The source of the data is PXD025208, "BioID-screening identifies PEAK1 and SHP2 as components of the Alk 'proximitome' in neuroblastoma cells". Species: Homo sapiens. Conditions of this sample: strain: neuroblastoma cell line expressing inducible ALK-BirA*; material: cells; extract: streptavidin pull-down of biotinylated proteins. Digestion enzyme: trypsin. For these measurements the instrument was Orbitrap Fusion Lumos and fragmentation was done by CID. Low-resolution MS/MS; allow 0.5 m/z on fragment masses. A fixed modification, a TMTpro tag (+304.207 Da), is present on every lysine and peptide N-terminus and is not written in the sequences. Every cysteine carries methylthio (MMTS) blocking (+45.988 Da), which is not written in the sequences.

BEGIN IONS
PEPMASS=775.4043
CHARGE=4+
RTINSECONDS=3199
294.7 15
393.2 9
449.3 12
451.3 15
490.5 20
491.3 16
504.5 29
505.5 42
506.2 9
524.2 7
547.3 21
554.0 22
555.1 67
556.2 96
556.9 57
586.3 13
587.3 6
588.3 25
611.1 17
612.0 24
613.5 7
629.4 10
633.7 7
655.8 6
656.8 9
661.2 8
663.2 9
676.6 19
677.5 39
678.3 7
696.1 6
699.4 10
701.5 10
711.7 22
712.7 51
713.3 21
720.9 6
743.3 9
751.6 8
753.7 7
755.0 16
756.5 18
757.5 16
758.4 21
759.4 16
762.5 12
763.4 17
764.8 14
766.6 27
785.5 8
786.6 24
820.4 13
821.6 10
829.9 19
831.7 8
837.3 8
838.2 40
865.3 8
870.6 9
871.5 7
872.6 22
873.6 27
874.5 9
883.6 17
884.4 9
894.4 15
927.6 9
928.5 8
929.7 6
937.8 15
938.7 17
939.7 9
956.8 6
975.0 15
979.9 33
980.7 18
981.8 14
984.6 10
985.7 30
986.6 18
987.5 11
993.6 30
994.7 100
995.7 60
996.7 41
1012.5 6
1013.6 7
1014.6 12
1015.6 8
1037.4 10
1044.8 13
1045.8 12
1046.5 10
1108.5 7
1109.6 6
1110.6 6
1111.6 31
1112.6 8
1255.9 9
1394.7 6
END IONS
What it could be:
1) GPAVEGGHVNMAFSQSNPPSELHK (0.99)
Formula: C123[13C]14H214N34[15N]4O41S
Monoisotopic mass: 3097.5900 Da
Mass error: -0.6 ppm
Intensity explained: 38%
Bonds covered: 16 of 23
Taxon: Homo sapiens
Order not shown by the fragments: G1-V4, Q15-S16, P19-E21
Explained peaks: 294.7 y2 2+, 451.3 y1, 505.5 b8 2+, 555.1 b9 2+, 588.3 y2, 612.0 b10 2+, 613.5 y8 2+, 629.4 b4, 677.5 b11 2+, 701.5 y3, 712.7 b12 2+, 720.9 y10 2+, 743.3 y17 3+, 758.4 b5, 786.6 b13 2+, 829.9 b14 2+, 838.2 y12 2+, 872.6 b7, 873.6 y13 2+, 937.8 b16 2+, 985.7 b17-H2O 2+, 994.7 b17 2+, 1014.6 y6, 1015.6 y6 isotope, 1108.5 b9, 1109.6 b9 isotope, 1111.6 y7, 1112.6 y7 isotope